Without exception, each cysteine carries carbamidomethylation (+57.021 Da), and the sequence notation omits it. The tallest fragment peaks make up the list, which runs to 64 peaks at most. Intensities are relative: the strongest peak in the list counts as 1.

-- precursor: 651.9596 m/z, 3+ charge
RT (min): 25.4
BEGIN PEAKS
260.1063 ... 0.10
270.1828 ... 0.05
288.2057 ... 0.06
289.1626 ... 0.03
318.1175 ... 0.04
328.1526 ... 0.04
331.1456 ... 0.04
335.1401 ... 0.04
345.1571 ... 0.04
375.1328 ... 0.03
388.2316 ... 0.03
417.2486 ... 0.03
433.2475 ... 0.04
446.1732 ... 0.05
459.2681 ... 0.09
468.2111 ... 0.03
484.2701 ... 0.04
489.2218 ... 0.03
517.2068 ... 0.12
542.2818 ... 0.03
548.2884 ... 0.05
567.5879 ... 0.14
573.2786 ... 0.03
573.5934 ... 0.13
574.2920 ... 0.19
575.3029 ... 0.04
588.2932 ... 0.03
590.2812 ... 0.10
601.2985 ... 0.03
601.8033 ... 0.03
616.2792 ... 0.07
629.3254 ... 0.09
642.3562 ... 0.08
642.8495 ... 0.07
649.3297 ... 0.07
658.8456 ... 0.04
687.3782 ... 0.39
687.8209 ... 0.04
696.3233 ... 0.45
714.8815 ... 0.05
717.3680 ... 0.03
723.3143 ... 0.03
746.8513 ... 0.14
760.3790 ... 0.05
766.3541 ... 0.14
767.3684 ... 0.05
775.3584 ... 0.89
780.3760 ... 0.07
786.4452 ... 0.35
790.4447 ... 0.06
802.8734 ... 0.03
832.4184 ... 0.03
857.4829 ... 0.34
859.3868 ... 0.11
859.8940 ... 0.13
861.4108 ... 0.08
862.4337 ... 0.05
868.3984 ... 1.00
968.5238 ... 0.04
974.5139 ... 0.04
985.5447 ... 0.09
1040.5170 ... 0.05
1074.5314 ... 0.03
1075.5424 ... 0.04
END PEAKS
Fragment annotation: 417.25 is y3 | 548.29 is y4 | 649.33 is y5 | 780.38 is y6 | 590.28 is y9^2+ | 696.32 is y11^2+ | 746.85 is y12^2+ | 775.36 is y13^2+ | 868.40 is y14^2+ | 687.82 is y11-17^2+ | 766.35 is y13-18^2+ | 859.39 is y14-18^2+ | 859.89 is y14-17^2+ | 345.16 is internal-WGT | 375.13 is internal-QDM
Top hit: SMWGTPDRQDMTMLER (0.99)
Elemental formula: C80H128N24O27S3
Theoretical neutral mass: 1952.8543 Da
Precursor mass error: +1.4 ppm
Explained intensity: 48%
Backbone bonds with an ion: 9 of 15
Species: Myxococcus xanthus
Neutral mass: 1952.857 Da
Residues the ladder does not order: S1-M2, P6-D7, R8-D10, L14-R16

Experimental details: Taxonomy: Myxococcus xanthus DK 1622. Experimental condition: strain: DK1622 background; material: cells. For digestion, trypsin was used. Fragment spectra were generated by HCD and measured on Orbitrap Exploris 480.